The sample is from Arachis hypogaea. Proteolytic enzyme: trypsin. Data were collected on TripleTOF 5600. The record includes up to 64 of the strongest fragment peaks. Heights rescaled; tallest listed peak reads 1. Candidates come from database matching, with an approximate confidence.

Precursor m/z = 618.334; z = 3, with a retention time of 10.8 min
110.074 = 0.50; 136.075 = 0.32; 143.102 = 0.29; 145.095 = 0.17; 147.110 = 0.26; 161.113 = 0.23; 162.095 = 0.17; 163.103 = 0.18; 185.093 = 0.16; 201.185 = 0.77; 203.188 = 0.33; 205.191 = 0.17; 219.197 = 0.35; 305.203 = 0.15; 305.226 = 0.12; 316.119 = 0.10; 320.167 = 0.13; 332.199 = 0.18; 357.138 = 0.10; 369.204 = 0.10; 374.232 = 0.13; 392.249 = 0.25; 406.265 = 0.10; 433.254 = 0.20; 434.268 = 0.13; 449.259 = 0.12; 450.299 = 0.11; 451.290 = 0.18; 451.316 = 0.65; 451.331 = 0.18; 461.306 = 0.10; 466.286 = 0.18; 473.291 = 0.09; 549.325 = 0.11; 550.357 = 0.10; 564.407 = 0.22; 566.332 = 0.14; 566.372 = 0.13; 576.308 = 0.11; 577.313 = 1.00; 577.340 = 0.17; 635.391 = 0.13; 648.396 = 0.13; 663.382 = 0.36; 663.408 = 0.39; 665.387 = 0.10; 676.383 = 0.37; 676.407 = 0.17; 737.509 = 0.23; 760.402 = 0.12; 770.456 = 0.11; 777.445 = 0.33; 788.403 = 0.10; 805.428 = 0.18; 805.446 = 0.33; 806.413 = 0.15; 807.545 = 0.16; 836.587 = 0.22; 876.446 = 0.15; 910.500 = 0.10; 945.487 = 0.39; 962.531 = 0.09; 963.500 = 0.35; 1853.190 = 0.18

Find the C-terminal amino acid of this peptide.
K, lysine.

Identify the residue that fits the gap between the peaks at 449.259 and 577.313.
Observed difference: 128.054. Matching residue: glutamine (Q). Residue mass: 128.059.

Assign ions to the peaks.
- 451.32: y1
- 566.33: y2
- 663.41: y3
- 332.20: y3++
- 777.45: y4
- 392.25: b1
- 449.26: b2
- 577.31: b3
- 676.38: b4
- 805.43: b5
- 963.50: b7
- 760.40: y4-NH3
- 788.40: b5-NH3
- 945.49: b7-H2O
- 549.33: a3
- 648.40: a4

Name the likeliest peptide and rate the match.
(itraq8)-SGQVEASLNPDK(itraq8)
Probability correct: 0.99

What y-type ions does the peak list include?
y1, y2, y3 and y4.

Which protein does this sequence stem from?
Dihydroorotate dehydrogenase (quinone), mitochondrial (Ahy_B09g099659, A0A444XUE9), residues 1534 to 1545; the same sequence is also encoded elsewhere (other genes: 2).

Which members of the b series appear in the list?
b1, b2, b3, b4, b5 and b7.

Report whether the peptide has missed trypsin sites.
None were missed.